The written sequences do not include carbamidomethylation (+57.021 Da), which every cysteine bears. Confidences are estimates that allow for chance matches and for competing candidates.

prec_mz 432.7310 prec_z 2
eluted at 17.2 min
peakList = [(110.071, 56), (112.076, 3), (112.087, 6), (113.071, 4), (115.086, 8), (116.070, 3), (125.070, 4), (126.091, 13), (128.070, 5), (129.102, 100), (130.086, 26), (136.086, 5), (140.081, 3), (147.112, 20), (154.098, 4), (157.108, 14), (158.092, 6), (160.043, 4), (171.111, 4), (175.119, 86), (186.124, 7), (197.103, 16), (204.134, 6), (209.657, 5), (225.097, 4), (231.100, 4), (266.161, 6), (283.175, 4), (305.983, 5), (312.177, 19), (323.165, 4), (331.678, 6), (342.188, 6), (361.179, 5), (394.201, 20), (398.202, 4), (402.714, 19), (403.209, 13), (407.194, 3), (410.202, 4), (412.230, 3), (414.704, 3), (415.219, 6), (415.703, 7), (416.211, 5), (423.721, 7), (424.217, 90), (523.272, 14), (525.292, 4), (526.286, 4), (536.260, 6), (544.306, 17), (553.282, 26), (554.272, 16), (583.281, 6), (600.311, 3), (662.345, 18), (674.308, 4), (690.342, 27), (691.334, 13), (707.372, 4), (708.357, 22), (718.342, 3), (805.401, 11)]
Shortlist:
1) RGQPNHR, probability 75%
Measured neutral mass: 863.447 Da
Fragment ions: precursor-NH3++ = 424.217 | y1 = 175.119 | Imm-H = 110.071 | b6 = 690.342 | b5 = 553.282 | y6 = 708.357 | y2 = 312.177 | a6 = 662.345 | b2-NH3 = 197.103 | y4 = 523.272 | y1-H2O = 157.108 | precursor-H2O++ = 423.721 | y1-NH3 = 158.092 | b5-NH3 = 536.260 | b3 = 342.188 | Imm-R-NH3 = 112.087 | a5 = 525.292

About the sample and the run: Taxonomy: Homo sapiens. Experimental condition: run type: fraction series; material: kidney cortex biopsy, pooled; fraction: gel slice 22. The protease here was trypsin. The spectra were recorded on Q Exactive HF.